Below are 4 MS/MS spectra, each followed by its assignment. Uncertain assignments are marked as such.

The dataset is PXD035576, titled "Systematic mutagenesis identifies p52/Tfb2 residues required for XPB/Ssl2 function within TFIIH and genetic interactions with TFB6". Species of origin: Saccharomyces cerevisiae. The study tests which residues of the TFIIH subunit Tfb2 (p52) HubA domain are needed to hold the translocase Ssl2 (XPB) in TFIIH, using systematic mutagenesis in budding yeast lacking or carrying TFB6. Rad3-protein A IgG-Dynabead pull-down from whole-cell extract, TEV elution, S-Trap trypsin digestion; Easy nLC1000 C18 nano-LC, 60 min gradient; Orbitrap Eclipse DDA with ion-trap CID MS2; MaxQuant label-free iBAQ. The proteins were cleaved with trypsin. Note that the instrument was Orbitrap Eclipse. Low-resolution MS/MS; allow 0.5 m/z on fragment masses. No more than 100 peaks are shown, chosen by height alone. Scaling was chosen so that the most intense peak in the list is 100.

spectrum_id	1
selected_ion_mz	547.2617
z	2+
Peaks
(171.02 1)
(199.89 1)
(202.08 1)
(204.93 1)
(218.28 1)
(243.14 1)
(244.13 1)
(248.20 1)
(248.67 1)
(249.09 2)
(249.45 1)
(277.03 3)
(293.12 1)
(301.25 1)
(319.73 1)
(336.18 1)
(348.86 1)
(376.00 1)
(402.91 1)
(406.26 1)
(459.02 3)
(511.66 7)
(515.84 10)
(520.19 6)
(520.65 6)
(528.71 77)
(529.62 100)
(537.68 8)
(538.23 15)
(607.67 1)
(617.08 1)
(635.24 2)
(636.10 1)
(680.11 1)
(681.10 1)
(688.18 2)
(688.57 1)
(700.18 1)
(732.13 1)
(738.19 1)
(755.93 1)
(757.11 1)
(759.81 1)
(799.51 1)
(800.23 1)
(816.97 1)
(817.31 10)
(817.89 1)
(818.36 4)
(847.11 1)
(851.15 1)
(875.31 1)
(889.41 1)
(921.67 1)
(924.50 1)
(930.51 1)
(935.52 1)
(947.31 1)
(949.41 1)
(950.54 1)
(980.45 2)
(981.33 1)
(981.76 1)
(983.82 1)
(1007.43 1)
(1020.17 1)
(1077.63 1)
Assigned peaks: y4 459.02 | y7 817.31 | y8 980.45 | b2 277.03 | b4 520.19 | a2 249.09 | p-H2O^2+ 538.23 | y8 13C 981.33
Top candidate: IYENDPNTK [good]
Backbone bonds with an ion: 4 of 8
From protein: Delta(7)-sterol 5(6)-desaturase ERG3 (ERG3, P32353)
Protein's organism: Saccharomyces cerevisiae

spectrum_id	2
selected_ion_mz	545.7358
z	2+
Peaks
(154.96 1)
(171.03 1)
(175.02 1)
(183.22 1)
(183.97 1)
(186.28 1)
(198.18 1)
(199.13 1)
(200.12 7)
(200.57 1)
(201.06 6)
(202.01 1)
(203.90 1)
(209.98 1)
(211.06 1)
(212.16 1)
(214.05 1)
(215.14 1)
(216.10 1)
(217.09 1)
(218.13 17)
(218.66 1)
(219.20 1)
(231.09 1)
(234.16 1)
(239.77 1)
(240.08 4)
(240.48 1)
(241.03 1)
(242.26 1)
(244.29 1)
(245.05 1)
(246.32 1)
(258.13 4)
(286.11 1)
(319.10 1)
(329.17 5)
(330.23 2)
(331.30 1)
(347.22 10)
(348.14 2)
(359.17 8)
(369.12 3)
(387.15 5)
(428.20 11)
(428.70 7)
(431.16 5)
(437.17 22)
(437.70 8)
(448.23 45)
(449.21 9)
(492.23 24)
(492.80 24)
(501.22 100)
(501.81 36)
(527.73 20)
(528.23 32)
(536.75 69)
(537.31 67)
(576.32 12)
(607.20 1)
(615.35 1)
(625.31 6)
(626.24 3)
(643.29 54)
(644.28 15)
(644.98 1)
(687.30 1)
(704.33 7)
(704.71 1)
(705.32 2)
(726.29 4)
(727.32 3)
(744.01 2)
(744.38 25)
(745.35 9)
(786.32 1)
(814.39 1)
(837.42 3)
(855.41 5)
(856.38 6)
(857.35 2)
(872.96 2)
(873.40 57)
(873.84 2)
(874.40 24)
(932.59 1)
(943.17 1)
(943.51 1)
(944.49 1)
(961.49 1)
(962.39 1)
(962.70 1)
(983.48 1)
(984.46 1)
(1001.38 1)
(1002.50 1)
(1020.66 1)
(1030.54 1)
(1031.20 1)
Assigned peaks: y2 218.13 | y3 347.22 | y4 448.23 | y5 576.32 | y6 704.33 | b2 258.13 | b3 387.15 | b5 643.29 | b6 744.38 | b7 873.40 | y2-H2O 200.12 | y3-H2O 329.17 | y4-NH3 431.16 | b2-H2O 240.08 | b3-H2O 369.12 | b5-H2O 625.31 | b6-H2O 726.29 | b7-H2O 855.41 | b7-NH3 856.38 | a3 359.17 | p-H2O^2+ 536.75 | y4 13C 449.21 | b5 13C 644.28 | b6 13C 745.35 | b7-NH3 13C 857.35
Top candidate: EQEQQTEQA [firm]
Backbone bonds with an ion: 6 of 8
From protein: Polyadenylate-binding protein, cytoplasmic and nuclear (PAB1, P04147)
Protein's organism: Saccharomyces cerevisiae

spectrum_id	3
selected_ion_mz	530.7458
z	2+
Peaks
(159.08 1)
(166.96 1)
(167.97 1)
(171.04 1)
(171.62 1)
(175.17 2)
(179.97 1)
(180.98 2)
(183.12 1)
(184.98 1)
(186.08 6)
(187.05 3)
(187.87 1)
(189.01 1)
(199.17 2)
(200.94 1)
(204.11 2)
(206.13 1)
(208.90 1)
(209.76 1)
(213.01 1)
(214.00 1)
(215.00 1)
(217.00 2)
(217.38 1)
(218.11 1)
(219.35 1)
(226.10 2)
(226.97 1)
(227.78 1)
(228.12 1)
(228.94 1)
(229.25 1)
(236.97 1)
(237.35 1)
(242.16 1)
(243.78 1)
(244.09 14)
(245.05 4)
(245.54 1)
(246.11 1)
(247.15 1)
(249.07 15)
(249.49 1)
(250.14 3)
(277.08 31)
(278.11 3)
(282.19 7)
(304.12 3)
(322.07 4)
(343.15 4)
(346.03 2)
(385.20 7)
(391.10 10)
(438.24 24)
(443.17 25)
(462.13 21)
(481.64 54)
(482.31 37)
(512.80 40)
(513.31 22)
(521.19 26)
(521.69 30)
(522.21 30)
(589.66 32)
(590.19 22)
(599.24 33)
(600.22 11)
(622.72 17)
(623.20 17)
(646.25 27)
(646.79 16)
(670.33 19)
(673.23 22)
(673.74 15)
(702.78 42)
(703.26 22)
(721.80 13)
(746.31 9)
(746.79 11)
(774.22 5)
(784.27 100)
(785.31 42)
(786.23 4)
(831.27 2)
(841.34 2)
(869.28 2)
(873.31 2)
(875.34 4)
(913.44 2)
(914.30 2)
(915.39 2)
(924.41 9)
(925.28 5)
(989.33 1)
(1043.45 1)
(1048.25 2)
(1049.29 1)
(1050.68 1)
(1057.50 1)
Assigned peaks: y2 322.07 | y4 599.24 | y5 670.33 | y6 784.27 | y7 913.44 | b2 277.08 | b3 391.10 | b4 462.13 | y2-H2O 304.12 | b7-NH3 869.28 | a2 249.07 | p-H2O^2+ 521.69 | y4 13C 600.22 | y6 13C 785.31
Top candidate: FENAYNFR [firm]
Backbone bonds with an ion: 5 of 7
From protein: Protein KRI1 (KRI1, P42846)
Protein's organism: Saccharomyces cerevisiae

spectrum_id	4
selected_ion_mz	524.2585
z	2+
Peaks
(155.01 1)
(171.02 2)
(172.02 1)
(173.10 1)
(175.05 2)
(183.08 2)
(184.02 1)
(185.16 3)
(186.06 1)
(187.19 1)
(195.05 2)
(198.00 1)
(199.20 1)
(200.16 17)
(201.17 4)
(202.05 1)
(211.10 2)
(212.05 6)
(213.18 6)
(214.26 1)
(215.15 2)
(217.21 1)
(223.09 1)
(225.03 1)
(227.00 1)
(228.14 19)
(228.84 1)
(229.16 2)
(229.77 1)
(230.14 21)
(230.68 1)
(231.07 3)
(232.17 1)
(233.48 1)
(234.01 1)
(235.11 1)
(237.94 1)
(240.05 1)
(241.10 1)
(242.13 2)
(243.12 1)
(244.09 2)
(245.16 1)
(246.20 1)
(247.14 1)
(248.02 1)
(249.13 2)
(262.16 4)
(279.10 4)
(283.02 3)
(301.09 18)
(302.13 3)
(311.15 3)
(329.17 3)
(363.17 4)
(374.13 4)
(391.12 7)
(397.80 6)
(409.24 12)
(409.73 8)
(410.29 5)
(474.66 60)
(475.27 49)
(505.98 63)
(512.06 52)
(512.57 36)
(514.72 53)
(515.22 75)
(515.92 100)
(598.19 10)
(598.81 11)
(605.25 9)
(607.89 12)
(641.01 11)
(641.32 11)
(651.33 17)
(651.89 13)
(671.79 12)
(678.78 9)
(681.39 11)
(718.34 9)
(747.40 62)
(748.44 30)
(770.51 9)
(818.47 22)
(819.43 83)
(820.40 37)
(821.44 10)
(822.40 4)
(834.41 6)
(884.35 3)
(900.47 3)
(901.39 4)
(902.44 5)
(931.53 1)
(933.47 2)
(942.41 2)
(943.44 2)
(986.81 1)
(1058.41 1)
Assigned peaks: y2 262.16 | y3 409.24 | y6 747.40 | y6^2+ 374.13 | y7 818.47 | y7^2+ 409.73 | b2 230.14 | b3 301.09 | b8 901.39 | b2-H2O 212.05 | b2-NH3 213.18 | b3-H2O 283.02 | b8-NH3 884.35 | p-H2O^2+ 515.22 | y6 13C 748.44
Top candidate: DNAPLQFDK [fair]